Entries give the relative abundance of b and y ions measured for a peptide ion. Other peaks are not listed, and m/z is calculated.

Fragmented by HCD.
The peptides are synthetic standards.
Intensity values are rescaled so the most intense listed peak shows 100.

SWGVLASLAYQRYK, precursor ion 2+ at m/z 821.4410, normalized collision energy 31
147.11 6 y(1)
274.12 52 b(2)
310.18 6 y(2)
331.14 100 b(3)
430.21 48 b(4)
466.28 13 y(3)
514.78 3 y(8)++
543.29 13 b(5)
550.30 6 y(9)++
594.34 16 y(4)
606.84 29 y(10)++
614.33 10 b(6)
656.37 13 y(11)++
684.89 45 y(12)++
701.36 3 b(7)
757.40 35 y(5)
777.92 10 y(13)++
828.44 61 y(6)
941.52 35 y(7)
1028.55 97 y(8)
1099.59 100 y(9)
1212.67 100 y(10)
1311.74 6 y(11)
1368.76 42 y(12)

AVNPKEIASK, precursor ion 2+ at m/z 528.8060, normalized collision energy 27
147.11 11 y(1)
171.11 32 b(2)
234.14 16 y(2)
285.16 26 b(3)
386.73 16 y(7)++
418.27 5 y(4)
443.75 100 y(8)++
493.29 16 y(9)++
639.35 5 b(6)
772.46 74 y(7)
823.47 11 b(8)
886.50 37 y(8)
910.50 5 b(9)

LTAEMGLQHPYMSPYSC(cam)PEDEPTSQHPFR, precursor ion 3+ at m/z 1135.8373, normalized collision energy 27
415.22 12 b(4)
419.24 75 y(3)
485.25 25 y(8)++
556.30 25 y(4)
720.33 100 y(12)++
771.39 25 y(6)
800.35 25 y(13)++
843.86 25 y(14)++
969.49 75 y(8)
973.92 12 y(16)++
981.48 38 b(9)
1017.44 12 y(17)++
1098.53 38 y(9)
1213.01 25 y(20)++
1281.54 12 y(21)++
1372.64 12 b(12)
1430.63 12 y(24)++
1439.66 75 y(12)
1459.67 25 b(13)

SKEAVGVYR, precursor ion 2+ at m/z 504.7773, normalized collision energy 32
175.12 8 y(1)
216.13 24 b(2)
338.18 3 y(2)
345.18 13 b(3)
416.21 6 b(4)
437.25 2 y(3)
461.26 8 y(8)++
494.27 36 y(4)
515.28 3 b(5)
593.34 26 y(5)
664.38 52 y(6)
793.42 100 y(7)

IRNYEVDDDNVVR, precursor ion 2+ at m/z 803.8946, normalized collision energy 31
175.12 50 y(1)
487.30 100 y(4)
602.33 50 y(5)
676.34 17 b(5)
717.35 67 y(6)
832.38 17 y(7)
890.44 67 b(7)
931.45 17 y(8)
1005.46 50 b(8)
1120.49 67 b(9)
1337.60 33 y(11)

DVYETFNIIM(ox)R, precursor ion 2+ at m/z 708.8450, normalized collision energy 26
175.12 17 y(1)
215.10 61 b(2)
322.15 29 y(2)
378.17 49 b(3)
405.22 1 y(6)++
435.24 58 y(3)
455.74 9 y(7)++
507.21 26 b(4)
520.27 3 y(8)++
548.32 22 y(4)
601.80 61 y(9)++
608.26 17 b(5)
662.37 59 y(5)
755.32 3 b(6)
809.43 64 y(6)
869.37 3 b(7)
910.48 100 y(7)
982.45 8 b(8)
1039.52 56 y(8)
1095.54 1 b(9)
1202.59 34 y(9)

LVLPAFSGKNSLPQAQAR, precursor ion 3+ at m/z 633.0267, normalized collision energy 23
213.16 33 b(2)
326.24 13 b(3)
335.69 17 y(6)++
445.25 2 y(4)
557.82 3 b(11)++
573.31 1 y(5)
585.32 2 y(11)++
614.36 4 b(12)++
628.84 5 y(12)++
641.40 1 b(6)
670.36 29 y(6)
702.37 6 y(13)++
737.89 5 y(14)++
786.42 100 y(15)++
842.96 32 y(16)++
892.49 2 y(17)++
984.52 1 y(9)
1114.63 2 b(11)
1227.71 3 b(12)

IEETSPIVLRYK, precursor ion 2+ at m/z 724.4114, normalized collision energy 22
147.11 8 y(1)
243.13 43 b(2)
310.18 8 y(2)
372.18 19 b(3)
444.79 3 y(7)++
466.28 15 y(3)
473.22 13 b(4)
488.30 3 y(8)++
538.83 15 y(9)++
560.26 17 b(5)
579.36 17 y(4)
603.35 72 y(10)++
651.36 3 b(11)++
667.87 25 y(11)++
678.43 14 y(5)
770.39 4 b(7)
791.51 3 y(6)
869.46 6 b(8)
888.57 100 y(7)
975.60 34 y(8)
982.55 3 b(9)
1076.65 27 y(9)
1138.65 5 b(10)
1205.69 30 y(10)
1301.71 3 b(11)

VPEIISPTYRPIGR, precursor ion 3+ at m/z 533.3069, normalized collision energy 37
175.12 8 y(1)
197.13 7 b(2)
326.17 5 b(3)
442.28 13 y(4)
480.27 17 y(8)++
523.79 47 y(9)++
580.33 76 y(10)++
636.87 100 y(11)++
701.40 97 y(12)++
749.92 25 y(13)++
959.54 4 y(8)
1046.57 5 y(9)
1159.66 1 y(10)

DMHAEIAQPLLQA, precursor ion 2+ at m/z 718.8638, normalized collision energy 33
218.11 45 y(2)
331.20 17 y(3)
349.15 1 b(6)++
384.13 27 b(3)
384.67 14 b(7)++
448.70 34 b(8)++
455.17 23 b(4)
497.23 28 b(9)++
541.33 23 y(5)
553.77 3 b(10)++
584.21 63 b(5)
610.31 1 b(11)++
697.30 51 b(6)
768.33 53 b(7)
896.39 100 b(8)
993.45 4 b(9)
1106.53 17 b(10)
1219.61 4 b(11)

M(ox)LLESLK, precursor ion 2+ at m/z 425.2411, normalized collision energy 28
147.11 21 y(1)
260.20 7 y(2)
261.13 21 b(2)
295.18 4 y(5)++
347.23 23 y(3)
374.21 12 b(3)
476.27 41 y(4)
503.25 2 b(4)
589.36 100 y(5)
702.44 24 y(6)

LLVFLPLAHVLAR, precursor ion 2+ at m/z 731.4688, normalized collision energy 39
175.12 6 y(1)
227.18 61 b(2)
246.16 2 y(2)
326.24 24 b(3)
333.71 2 y(6)++
359.24 3 y(3)
390.25 2 y(7)++
438.77 16 y(8)++
458.31 5 y(4)
473.31 4 b(4)
495.32 2 y(9)++
595.37 7 y(5)
666.40 9 y(6)
779.49 6 y(7)
876.54 100 y(8)
989.63 16 y(9)
1136.69 21 y(10)
1235.76 8 y(11)

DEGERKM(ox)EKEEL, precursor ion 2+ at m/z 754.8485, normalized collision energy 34
132.10 21 y(1)
245.08 22 b(2)
302.10 12 b(3)
496.21 6 b(8)++
518.28 19 y(4)
539.78 15 y(8)++
560.26 69 b(9)++
587.24 13 b(5)
624.78 68 b(10)++
632.81 33 y(10)++
647.32 14 y(5)
689.30 100 b(11)++
697.34 54 y(11)++
715.34 35 b(6)
862.37 10 b(7)
991.41 19 b(8)
1119.51 18 b(9)